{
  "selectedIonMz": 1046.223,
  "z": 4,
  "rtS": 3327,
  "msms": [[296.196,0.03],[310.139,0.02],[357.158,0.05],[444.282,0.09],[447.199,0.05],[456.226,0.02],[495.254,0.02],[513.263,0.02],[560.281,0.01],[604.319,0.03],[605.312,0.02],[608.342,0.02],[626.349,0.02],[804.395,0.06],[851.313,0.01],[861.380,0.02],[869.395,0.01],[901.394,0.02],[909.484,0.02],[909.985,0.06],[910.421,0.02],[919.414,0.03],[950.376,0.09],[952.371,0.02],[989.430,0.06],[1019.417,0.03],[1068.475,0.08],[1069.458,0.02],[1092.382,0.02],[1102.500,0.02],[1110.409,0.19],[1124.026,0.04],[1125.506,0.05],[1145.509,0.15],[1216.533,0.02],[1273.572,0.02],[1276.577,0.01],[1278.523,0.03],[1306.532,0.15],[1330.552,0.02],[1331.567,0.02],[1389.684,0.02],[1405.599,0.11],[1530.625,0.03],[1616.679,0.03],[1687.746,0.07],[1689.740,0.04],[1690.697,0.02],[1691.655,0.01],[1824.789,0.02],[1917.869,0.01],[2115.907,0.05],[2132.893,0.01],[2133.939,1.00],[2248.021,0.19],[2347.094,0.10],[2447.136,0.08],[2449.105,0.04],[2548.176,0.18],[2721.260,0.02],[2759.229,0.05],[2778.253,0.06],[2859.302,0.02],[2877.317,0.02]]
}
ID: SKEM[+15.9949]DDEVC[+57.0215]PVVGTATTVLPPDHPSTEGAPEDAEC[+57.0215]PVTK
ID confidence: highly likely, 90%
Mods: oxidation on M4, carbamidomethylation on C9 and carbamidomethylation on C35
Calculated monoisotopic mass: 4180.8763 Da
Share of listed intensity explained: 71%
Taxon: Sordaria macrospora
Neutral mass: 4180.863 Da
Order taken from the database: S1-E7, P10-V11, G13-A15, T17-V18, P20-D22, P24-E27, P30-E31, A33-E34, P36-K39
Interpreted peaks: 296.196 PVV internal; 310.139 PPD internal; 357.158 VC[+57.0215]P internal; 444.282 y4; 447.199 PPDH internal; 456.226 VC[+57.0215]PV internal; 604.319 y5; 804.395 y7; 851.313 b7; 901.394 y8-H2O; 919.414 y8; 950.376 b8; 1092.382 b9-H2O; 1110.409 b9; 1124.026 y21²⁺; 1145.509 y10; 1216.533 y11; 1273.572 y12; 1306.532 b11; 1405.599 b12; 1616.679 b15-H2O; 1687.746 y16; 1689.740 b32²⁺; 1824.789 y17; 1917.869 b18-H2O; 2115.907 y20-H2O; 2133.939 y20; 2447.136 y23; 2548.176 y24; 2759.229 y27-H2O; 2859.302 y28-NH3

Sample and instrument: Source organism: Sordaria macrospora. Sample details: strain: R19027 (wild type); genotype: wild type; genome: PRJNA391581; material: mycelium; time: 7 days; medium: BMM liquid medium; method: trypsin digestion, pH 8. Proteins were digested with trypsin.